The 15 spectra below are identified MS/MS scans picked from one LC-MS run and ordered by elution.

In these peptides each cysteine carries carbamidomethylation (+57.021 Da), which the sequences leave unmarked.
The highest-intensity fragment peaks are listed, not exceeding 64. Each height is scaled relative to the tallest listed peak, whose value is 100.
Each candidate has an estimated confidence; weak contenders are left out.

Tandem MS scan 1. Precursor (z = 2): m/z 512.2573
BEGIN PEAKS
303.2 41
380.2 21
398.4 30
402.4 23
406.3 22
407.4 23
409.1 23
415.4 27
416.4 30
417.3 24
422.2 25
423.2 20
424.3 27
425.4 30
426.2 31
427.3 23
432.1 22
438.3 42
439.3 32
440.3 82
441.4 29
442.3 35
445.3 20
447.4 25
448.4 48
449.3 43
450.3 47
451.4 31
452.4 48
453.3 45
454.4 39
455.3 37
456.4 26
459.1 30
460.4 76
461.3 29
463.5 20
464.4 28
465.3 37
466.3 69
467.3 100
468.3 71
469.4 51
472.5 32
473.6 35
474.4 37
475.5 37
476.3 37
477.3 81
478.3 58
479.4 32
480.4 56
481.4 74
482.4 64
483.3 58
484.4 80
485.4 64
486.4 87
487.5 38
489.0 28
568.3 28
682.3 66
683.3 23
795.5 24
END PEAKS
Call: NNLNQHQR (90%)
Calculated monoisotopic mass: 1022.5006 Da; Precursor mass error: -0.5 ppm; Cleavages seen: 5 of 7; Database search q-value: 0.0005; Protein's organism: Trypanosoma cruzi; Order not shown by the fragments: Q7-R8
Fragment ions: 303.2 is y2, 398.4 is y6^2, 422.2 is y3-18, 440.3 is y3, 441.4 is y3+i, 568.3 is y4, 682.3 is y5, 683.3 is y5+i, 795.5 is y6

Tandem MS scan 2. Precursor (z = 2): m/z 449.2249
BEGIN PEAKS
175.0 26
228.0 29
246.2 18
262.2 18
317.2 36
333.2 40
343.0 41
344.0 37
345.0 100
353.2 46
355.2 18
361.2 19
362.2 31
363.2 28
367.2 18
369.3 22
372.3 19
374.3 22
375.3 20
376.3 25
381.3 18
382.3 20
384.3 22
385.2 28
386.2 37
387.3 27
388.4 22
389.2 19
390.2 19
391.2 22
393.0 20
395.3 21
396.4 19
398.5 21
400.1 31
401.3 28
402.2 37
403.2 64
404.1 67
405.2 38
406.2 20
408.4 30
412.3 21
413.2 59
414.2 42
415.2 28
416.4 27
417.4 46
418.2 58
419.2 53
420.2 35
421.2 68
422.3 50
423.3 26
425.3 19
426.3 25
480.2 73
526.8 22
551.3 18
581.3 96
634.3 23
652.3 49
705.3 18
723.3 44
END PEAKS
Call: SSAATFASR (99%)
Calculated monoisotopic mass: 896.4352 Da; Precursor mass error: +0.1 ppm; Cleavages seen: 6 of 8; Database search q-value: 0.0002; Protein's organism: Trypanosoma cruzi; Order not shown by the fragments: S8-R9
Fragment ions: 175.0 is b2 or y1, 228.0 is b3-18, 246.2 is b3, 262.2 is y2, 317.2 is b4, 333.2 is y3, 362.2 is y7^2, 400.1 is b5-18, 418.2 is b5, 480.2 is y4, 581.3 is y5, 634.3 is y6-18, 652.3 is y6, 705.3 is b8-18 or y7-18, 723.3 is y7

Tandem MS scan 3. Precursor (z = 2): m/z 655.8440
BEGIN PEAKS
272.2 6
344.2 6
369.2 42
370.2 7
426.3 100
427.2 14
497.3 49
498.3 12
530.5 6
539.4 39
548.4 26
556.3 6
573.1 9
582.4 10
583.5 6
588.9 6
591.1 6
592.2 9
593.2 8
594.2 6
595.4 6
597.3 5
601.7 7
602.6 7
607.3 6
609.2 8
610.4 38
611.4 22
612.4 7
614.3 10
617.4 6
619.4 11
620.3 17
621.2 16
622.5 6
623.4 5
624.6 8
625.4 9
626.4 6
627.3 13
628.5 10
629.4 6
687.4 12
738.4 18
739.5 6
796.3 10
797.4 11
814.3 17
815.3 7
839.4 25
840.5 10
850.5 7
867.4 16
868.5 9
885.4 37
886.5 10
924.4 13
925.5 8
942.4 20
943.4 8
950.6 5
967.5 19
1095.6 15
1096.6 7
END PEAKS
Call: SQQQTQLAGPPR (99%)
Calculated monoisotopic mass: 1309.6739 Da; Precursor mass error: -0.3 ppm; Cleavages seen: 9 of 11; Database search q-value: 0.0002; Protein's organism: Trypanosoma cruzi; Order not shown by the fragments: S1-Q2, P11-R12
Fragment ions: 272.2 is y2, 344.2 is b3, 369.2 is y3, 370.2 is y3+i, 426.3 is y4, 427.2 is y4+i, 497.3 is y5, 498.3 is y5+i, 539.4 is y10-18^2, 548.4 is y10^2, 556.3 is b5-17, 610.4 is y6, 738.4 is y7, 739.5 is y7+i, 796.3 is b7-18, 797.4 is b7-17, 814.3 is b7, 815.3 is b7+i, 839.4 is y8, 840.5 is y8+i, 867.4 is b8-18, 868.5 is b8-18+i, 885.4 is b8, 886.5 is b8+i, 924.4 is b9-18, 942.4 is b9, 943.4 is b9+i, 950.6 is y9-17, 967.5 is y9, 1095.6 is y10, 1096.6 is y10+i

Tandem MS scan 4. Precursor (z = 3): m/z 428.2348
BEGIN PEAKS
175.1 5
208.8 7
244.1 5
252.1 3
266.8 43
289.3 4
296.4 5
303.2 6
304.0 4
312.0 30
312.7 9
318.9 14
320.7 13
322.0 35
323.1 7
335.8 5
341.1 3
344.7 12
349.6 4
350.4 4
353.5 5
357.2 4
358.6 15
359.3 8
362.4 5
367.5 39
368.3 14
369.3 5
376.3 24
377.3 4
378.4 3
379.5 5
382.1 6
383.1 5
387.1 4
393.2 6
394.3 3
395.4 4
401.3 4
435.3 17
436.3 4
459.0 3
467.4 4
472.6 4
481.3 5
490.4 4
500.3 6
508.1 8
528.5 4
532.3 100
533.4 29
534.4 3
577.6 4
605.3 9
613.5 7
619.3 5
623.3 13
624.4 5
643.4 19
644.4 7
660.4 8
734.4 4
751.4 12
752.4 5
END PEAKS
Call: KHELDQPIFR (99%)
Calculated monoisotopic mass: 1281.6830 Da; Precursor mass error: -0.3 ppm; Cleavages seen: 5 of 9; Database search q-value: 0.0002; Protein's organism: Trypanosoma cruzi; Order not shown by the fragments: K1-D5
Fragment ions: 175.1 is y1, 266.8 is y4^2, 312.0 is b5^2, 322.0 is y2, 376.3 is b6^2, 435.3 is y3, 436.3 is y3+i, 481.3 is b8^2, 532.3 is y4, 533.4 is y4+i, 605.3 is b5-18, 623.3 is b5, 624.4 is b5+i, 643.4 is y5-17, 644.4 is y5-17+i, 660.4 is y5, 751.4 is b6, 752.4 is b6+i

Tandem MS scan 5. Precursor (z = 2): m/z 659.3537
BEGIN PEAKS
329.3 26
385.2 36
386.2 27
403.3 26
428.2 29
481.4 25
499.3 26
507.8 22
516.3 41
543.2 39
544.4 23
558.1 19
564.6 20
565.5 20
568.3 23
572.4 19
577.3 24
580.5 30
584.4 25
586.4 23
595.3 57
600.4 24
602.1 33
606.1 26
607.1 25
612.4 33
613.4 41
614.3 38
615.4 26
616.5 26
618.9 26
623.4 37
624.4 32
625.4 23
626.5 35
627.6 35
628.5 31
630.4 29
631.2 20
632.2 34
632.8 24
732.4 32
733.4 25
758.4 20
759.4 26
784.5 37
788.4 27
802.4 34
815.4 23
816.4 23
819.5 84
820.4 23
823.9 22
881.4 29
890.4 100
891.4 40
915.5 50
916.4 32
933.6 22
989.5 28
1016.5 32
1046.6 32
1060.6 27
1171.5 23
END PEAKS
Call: SAVAVASSEIQQK (99%)
Calculated monoisotopic mass: 1316.6936 Da; Precursor mass error: -0.6 ppm; Cleavages seen: 9 of 12; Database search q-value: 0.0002; Protein's organism: Trypanosoma cruzi; Order not shown by the fragments: S1-A2, S8-E9
Fragment ions: 329.3 is b4, 385.2 is y3-18, 403.3 is y3, 428.2 is b5, 499.3 is b6, 516.3 is y4, 568.3 is b7-18, 580.5 is y11^2, 586.4 is b7, 732.4 is y6, 802.4 is b9, 819.5 is y7, 820.4 is y7+i, 890.4 is y8, 891.4 is y8+i, 915.5 is b10, 916.4 is b10+i, 989.5 is y9, 1060.6 is y10, 1171.5 is b12

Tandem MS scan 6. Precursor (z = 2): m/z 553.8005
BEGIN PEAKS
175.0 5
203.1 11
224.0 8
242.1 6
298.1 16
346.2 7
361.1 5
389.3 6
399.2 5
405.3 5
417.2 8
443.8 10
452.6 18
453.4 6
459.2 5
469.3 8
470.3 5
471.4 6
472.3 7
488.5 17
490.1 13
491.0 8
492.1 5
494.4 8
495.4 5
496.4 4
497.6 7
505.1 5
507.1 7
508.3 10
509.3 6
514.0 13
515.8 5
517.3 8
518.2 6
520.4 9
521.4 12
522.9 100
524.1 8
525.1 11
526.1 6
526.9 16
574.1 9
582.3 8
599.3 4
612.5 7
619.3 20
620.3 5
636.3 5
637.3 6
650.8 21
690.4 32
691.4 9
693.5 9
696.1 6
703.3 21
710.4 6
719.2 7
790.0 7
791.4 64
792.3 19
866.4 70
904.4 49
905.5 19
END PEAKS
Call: TTITAETLEK (99%)
Calculated monoisotopic mass: 1105.5867 Da; Precursor mass error: -0.2 ppm; Cleavages seen: 4 of 9; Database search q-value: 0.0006; Protein's organism: Trypanosoma cruzi; Order not shown by the fragments: E6-K10
Fragment ions: 175.0 is a2, 203.1 is b2, 298.1 is b3-18, 399.2 is b4-18, 417.2 is b4, 443.8 is y8-18^2, 472.3 is y4-18, 599.3 is b6-18, 619.3 is y5, 620.3 is y5+i, 690.4 is y6, 691.4 is y6+i, 791.4 is y7, 792.3 is y7+i, 904.4 is y8, 905.5 is y8+i

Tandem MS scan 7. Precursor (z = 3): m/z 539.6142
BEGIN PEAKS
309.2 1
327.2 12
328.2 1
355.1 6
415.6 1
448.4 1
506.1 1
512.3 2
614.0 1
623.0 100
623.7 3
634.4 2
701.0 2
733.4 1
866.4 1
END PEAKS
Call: ESGVPREEVWVTTK (90%)
Calculated monoisotopic mass: 1615.8206 Da; Precursor mass error: +0.1 ppm; Cleavages seen: 2 of 13; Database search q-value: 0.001; Protein's organism: Trypanosoma cruzi; Order not shown by the fragments: E1-V4, P5-V9, W10-K14
Fragment ions: 355.1 is b4-18, 623.0 is y10^2, 634.4 is y5

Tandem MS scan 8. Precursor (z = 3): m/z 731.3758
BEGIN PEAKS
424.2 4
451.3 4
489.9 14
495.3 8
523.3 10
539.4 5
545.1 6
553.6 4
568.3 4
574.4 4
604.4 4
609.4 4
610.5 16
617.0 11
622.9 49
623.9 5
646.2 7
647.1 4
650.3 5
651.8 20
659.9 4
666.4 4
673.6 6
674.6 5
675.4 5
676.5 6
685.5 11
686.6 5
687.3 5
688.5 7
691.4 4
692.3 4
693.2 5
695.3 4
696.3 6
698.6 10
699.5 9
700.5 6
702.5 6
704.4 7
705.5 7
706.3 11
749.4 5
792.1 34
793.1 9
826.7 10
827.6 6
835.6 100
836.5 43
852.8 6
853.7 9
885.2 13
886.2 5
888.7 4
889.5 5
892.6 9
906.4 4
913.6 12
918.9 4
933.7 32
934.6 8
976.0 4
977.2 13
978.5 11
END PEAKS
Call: (pyro)-QQSPVSFSELQPNEVVHRK (99%)
Calculated monoisotopic mass: 2191.1022 Da; Precursor mass error: +1.5 ppm; Cleavages seen: 7 of 18; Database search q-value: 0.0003; Protein's organism: Trypanosoma cruzi; Order not shown by the fragments: Q1-Q2, F7-Q11, P12-V15, V16-K19
Fragment ions: 424.2 is b4, 489.9 is y8^2, 523.3 is b5, 539.4 is y4, 610.5 is y10^2 or b6, 622.9 is y16^3, 651.8 is y17^3, 792.1 is y13^2, 835.6 is y14^2, 885.2 is y15^2, 933.7 is y16^2, 977.2 is y17^2, 978.5 is y8

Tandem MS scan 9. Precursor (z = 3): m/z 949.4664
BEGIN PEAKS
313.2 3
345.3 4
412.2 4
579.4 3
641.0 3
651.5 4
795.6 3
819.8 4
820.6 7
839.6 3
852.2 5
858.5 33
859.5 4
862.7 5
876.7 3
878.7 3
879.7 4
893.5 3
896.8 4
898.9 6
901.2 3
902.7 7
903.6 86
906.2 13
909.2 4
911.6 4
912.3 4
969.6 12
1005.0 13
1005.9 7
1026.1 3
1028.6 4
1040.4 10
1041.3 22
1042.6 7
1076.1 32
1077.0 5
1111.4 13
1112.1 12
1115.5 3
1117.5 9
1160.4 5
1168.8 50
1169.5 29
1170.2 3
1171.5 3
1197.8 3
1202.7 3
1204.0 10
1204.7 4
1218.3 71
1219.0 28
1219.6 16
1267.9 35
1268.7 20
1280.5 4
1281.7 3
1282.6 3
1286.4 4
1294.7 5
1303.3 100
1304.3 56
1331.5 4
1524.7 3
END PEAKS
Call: IQAVVNAAAAWLDENPEATKEEYDAK (90%)
Calculated monoisotopic mass: 2845.3770 Da; Precursor mass error: +0.1 ppm; Cleavages seen: 11 of 25; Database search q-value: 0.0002; Protein's organism: Trypanosoma cruzi; Order not shown by the fragments: I1-Q2, N6-A7, D13-N15, P16-K26
Fragment ions: 412.2 is b4, 819.8 is y14^2, 876.7 is y15^2, 906.2 is y25-18^3 or y25-17^3, 969.6 is y16^2, 1005.0 is y17^2, 1040.4 is y18^2, 1076.1 is y19^2, 1111.4 is y20^2 or b21^2, 1168.8 is y21^2, 1218.3 is y22^2, 1267.9 is y23^2, 1280.5 is y11, 1303.3 is y24^2

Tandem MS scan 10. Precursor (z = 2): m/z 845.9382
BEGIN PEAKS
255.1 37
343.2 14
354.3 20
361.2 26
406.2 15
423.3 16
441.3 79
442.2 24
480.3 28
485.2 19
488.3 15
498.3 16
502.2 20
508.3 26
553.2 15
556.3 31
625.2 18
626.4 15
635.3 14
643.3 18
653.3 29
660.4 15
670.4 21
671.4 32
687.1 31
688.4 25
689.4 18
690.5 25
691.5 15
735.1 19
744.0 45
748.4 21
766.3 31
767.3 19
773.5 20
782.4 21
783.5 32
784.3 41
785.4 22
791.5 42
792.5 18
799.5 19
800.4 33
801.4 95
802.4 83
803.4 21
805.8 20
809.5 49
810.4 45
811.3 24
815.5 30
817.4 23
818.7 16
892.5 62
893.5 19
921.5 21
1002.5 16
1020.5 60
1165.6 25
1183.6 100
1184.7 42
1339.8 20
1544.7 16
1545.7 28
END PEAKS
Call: GFFGVYQTTTTELVK (99%)
Calculated monoisotopic mass: 1689.8614 Da; Precursor mass error: +0.3 ppm; Cleavages seen: 10 of 14; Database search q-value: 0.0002; Protein's organism: Trypanosoma cruzi; Order not shown by the fragments: G4-V5, E12-V14
Fragment ions: 480.3 is a5, 488.3 is y4, 508.3 is b5, 643.3 is a6, 653.3 is b6-18, 670.4 is y12^2, 671.4 is b6, 690.5 is y6, 735.1 is y13-18^2, 744.0 is y13^2, 773.5 is y7-18, 782.4 is b7-17, 791.5 is y7, 792.5 is y7+i, 799.5 is b7, 817.4 is y14^2, 892.5 is y8, 893.5 is y8+i, 1002.5 is y9-18, 1020.5 is y9, 1165.6 is y10-18, 1183.6 is y10, 1184.7 is y10+i, 1339.8 is y12, 1544.7 is b14

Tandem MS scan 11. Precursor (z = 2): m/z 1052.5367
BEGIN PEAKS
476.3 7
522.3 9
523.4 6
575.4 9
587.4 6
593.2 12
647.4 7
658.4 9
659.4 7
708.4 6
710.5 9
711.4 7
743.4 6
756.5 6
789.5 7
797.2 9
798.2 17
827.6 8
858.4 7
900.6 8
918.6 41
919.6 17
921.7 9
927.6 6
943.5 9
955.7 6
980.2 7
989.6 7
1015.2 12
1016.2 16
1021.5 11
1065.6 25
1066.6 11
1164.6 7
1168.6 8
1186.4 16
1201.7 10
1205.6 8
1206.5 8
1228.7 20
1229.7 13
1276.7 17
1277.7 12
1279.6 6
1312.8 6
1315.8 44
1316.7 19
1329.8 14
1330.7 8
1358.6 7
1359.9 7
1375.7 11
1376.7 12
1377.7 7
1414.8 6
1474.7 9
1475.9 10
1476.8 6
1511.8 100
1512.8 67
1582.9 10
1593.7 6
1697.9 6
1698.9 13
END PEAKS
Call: YSGVDAPVSYFPYAVVEIK (99%)
Calculated monoisotopic mass: 2103.0565 Da; Precursor mass error: +1.1 ppm; Cleavages seen: 10 of 18; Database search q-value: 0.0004; Order not shown by the fragments: Y1-S2, G3-D5, P12-Y13, V15-K19
Fragment ions: 522.3 is b5, 575.4 is b6-18, 587.4 is y5, 593.2 is b6, 658.4 is y6, 756.5 is y13^2, 789.5 is b8, 858.4 is b9-18, 900.6 is y8-18, 918.6 is y8, 919.6 is y8+i, 927.6 is y17^2, 1021.5 is b10-18, 1065.6 is y9, 1066.6 is y9+i, 1168.6 is b11-18, 1228.7 is y10, 1229.7 is y10+i, 1315.8 is y11, 1316.7 is y11+i, 1414.8 is y12, 1511.8 is y13, 1512.8 is y13+i, 1582.9 is y14

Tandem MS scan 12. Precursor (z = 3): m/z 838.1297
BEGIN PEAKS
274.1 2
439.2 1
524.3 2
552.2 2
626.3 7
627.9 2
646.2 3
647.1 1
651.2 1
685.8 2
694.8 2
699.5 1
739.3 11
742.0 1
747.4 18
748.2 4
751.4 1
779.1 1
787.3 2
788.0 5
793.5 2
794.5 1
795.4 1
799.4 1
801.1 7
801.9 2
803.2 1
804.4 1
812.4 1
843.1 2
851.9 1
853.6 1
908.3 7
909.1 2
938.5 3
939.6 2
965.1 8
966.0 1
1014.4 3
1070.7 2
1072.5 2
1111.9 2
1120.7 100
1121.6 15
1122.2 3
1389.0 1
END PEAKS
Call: ICPDVLLQWPHGPIVSLVNINK (90%)
Calculated monoisotopic mass: 2511.3672 Da; Precursor mass error: +0.0 ppm; Cleavages seen: 5 of 21; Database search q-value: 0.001; Protein's organism: Trypanosoma cruzi; Order not shown by the fragments: I1-C2, P3-D4, V5-L6, L7-W9, H11-K22
Fragment ions: 274.1 is b2, 646.2 is y12^2, 694.8 is y13^2, 747.4 is y20^3, 908.3 is y16^2, 1014.4 is y18^2

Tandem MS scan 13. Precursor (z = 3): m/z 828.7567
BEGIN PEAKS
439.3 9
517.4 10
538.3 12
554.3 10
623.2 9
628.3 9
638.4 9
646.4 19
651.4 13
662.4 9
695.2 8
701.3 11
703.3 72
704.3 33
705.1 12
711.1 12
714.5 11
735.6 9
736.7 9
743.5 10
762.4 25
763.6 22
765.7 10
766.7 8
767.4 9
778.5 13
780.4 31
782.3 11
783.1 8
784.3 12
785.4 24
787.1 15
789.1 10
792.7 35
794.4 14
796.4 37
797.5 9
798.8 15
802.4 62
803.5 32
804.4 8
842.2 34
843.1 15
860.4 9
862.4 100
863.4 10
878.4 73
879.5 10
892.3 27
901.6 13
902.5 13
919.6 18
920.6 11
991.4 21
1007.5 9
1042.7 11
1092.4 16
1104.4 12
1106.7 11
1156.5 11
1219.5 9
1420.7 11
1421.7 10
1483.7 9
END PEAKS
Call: FIFGPVTPNGYGLGYVVGENEVR (90%)
Calculated monoisotopic mass: 2483.2485 Da; Precursor mass error: -0.1 ppm; Cleavages seen: 6 of 22; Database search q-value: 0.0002; Protein's organism: Trypanosoma cruzi; Order not shown by the fragments: F1-T7, P8-G14, G18-E19, N20-R23
Fragment ions: 517.4 is y4, 628.3 is y5-18, 646.4 is y5 or y12^2, 703.3 is y6, 704.3 is y6+i, 711.1 is b14^2, 762.4 is b7, 785.4 is y7-17, 792.7 is b15^2, 802.4 is y7, 803.5 is y7+i, 842.2 is b16^2, 862.4 is y16^2, 901.6 is y8, 1420.7 is b14, 1421.7 is b14+i

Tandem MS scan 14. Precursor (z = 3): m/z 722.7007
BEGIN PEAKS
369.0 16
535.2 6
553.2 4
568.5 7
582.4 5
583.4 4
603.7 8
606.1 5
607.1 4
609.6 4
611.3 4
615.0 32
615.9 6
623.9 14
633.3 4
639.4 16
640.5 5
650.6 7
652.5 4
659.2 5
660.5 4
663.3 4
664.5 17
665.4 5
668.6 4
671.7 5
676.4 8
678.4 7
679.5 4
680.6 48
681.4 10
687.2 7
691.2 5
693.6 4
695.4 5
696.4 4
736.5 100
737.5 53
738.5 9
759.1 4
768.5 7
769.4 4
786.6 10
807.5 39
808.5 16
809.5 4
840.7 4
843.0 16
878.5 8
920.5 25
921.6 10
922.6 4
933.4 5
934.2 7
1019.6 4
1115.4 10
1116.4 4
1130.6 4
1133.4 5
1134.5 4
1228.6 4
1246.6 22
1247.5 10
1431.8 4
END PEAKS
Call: GNEPQIEDYSIIAPGFFIR (90%)
Calculated monoisotopic mass: 2165.0793 Da; Precursor mass error: +0.4 ppm; Cleavages seen: 6 of 18; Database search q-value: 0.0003; Protein's organism: Trypanosoma cruzi; Order not shown by the fragments: G1-E7, D8-S10, P14-G15, F16-R19
Fragment ions: 369.0 is y6^2, 582.4 is y4, 611.3 is a6, 615.0 is b11-18^2, 623.9 is b11^2, 639.4 is y5 or b6, 680.6 is b12^2, 736.5 is y6, 737.5 is y6+i, 768.5 is b7, 769.4 is b7+i, 807.5 is y7, 808.5 is y7+i, 920.5 is y8, 921.6 is y8+i, 1115.4 is b10-18, 1133.4 is b10, 1134.5 is b10+i, 1228.6 is b11-18, 1246.6 is b11, 1247.5 is b11+i

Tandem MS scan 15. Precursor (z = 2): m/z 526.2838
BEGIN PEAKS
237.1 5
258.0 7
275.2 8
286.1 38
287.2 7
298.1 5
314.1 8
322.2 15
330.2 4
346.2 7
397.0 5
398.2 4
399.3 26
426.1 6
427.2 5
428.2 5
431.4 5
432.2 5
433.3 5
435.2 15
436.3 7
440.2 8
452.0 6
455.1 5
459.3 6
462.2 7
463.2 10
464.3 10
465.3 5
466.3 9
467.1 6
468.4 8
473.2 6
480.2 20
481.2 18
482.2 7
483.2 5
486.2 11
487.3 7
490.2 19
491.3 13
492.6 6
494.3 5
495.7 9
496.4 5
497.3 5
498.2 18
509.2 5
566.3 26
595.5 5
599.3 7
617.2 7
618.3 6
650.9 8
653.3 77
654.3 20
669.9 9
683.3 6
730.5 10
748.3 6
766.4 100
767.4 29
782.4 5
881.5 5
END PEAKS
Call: DGILSMIFR (99%)
Calculated monoisotopic mass: 1050.5532 Da; Precursor mass error: -0.1 ppm; Cleavages seen: 5 of 8; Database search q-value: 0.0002; Protein's organism: Trypanosoma cruzi; Order not shown by the fragments: D1-I3, F8-R9
Fragment ions: 258.0 is a3, 286.1 is b3, 322.2 is y2, 399.3 is b4, 435.2 is y3, 486.2 is b5, 566.3 is y4, 599.3 is b6-18, 617.2 is b6, 653.3 is y5, 654.3 is y5+i, 730.5 is b7, 748.3 is y6-18, 766.4 is y6, 767.4 is y6+i

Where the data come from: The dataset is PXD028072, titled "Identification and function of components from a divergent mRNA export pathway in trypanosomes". Sample species: Trypanosoma cruzi Dm28c. The study looks for protein interactors of the mRNA export factors TcSub2 and TceIF4AIII in Trypanosoma cruzi, to find new parts of the trypanosome mRNA maturation and export machinery. Each bait purification is paired with a wild-type control purification. The sample: strain: Dm28c; genotype: wild type. The digesting enzyme was trypsin. Run on LTQ Orbitrap XL ETD. The fragment scans are low resolution (about ±0.5 m/z).